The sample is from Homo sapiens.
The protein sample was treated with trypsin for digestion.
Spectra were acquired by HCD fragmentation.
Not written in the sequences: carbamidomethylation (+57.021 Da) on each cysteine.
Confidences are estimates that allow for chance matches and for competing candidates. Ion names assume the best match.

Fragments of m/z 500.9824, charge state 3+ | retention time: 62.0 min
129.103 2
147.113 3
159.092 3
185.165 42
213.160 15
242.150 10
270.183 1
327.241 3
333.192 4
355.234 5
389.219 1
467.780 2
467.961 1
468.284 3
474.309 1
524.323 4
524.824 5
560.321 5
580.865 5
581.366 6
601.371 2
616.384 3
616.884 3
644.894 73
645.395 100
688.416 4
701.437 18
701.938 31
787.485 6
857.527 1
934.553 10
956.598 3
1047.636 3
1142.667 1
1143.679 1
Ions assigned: y1 147.113; y2 333.192; y5 560.321; y6 688.416; y7 787.485; y8 934.553; y8^2 467.780; y9 1047.636; y9^2 524.323; y10^2 580.865; y11^2 616.384; y12^2 644.894; y13^2 701.437; y13^3 467.961; b2 213.160; b3 270.183; y1-18 129.103; a2 185.165; LGA internal 242.150; LGAL internal 355.234; imm. W 159.092; y9^2 13C 524.824; y10^2 13C 581.366; y11^2 13C 616.884; y12^2 13C 645.395
Match: VLGALLFVKGAVWK
Assignment confidence: very strong
Elemental formula: C75H121N17O15
Error: +1.7 ppm